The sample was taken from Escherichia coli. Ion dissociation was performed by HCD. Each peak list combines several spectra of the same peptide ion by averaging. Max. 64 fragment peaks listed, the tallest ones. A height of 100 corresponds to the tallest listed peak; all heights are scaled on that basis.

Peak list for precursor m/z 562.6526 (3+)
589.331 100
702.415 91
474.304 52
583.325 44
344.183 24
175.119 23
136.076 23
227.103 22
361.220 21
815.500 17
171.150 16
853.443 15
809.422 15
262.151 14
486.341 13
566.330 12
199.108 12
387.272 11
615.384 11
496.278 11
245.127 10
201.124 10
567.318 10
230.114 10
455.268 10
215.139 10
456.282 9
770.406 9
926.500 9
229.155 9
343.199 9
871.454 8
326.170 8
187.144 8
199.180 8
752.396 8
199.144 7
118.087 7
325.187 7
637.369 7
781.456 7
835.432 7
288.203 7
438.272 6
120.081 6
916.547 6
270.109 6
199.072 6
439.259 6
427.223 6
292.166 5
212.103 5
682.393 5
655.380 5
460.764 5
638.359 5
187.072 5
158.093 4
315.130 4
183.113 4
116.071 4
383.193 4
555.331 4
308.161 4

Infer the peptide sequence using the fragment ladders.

The 3+ precursor ion, m/z 562.6526, has neutral mass 1684.936 Da.

y series, read from the C-terminus, beginning at water plus a proton (19.018):
y1 175.119: +156.101 = R
y2 262.151: +87.032 = S
y3 361.220: +99.069 = V
y4 474.304: +113.084 = L/I
y5 589.331: +115.027 = D
y6 702.415: +113.084 = L/I
y7 815.500: +113.085 = L/I
y8 916.547: +101.047 = T
The last y ion falls 769.40 short of MH+, which corresponds to an unread stretch

Starting from a proton (1.007), the b series reads from the N-terminus:
b2 230.114: +229.107 = a gap (could be Q + T, in either order)
b3 343.199: +113.085 = L/I
b4 456.282: +113.083 = L/I
b? 655.380: +199.098 = a gap (could be A + Q, in either order)
b? 770.406: +115.026 = D
b? 871.454: +101.048 = T

Putting the steps together: [gap 229.107]LL[gap 199.098]DTLLDLVSR. This is not a full sequence. Any L could be I.

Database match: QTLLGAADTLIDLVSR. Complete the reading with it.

QT accounts for the 229.107 gap (calc. 229.106).
GAA accounts for the 199.098 gap (calc. 199.096).
The whole peptide comes to 1684.936 Da, against 1684.936 measured.

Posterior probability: 99%
Interpreted peaks: y1 175.12; y2 262.15; y3 361.22; y4 474.30; y5 589.33; y6 702.42; y7 815.50; y8 916.55; b2 230.11; b3 343.20; b4 456.28; b7 655.38; b8 770.41; b9 871.45; y1-17 158.09; y2-17 245.13; b2-18 212.10; b3-18 325.19; b3-17 326.17; b4-18 438.27; b4-17 439.26; b5-17 496.28; b6-18 566.33; b6-17 567.32; b7-18 637.37; b8-18 752.40; b9-18 853.44; internal-AD 187.07; internal-TL-28 187.14; internal-TL 215.14; internal-GAAD 315.13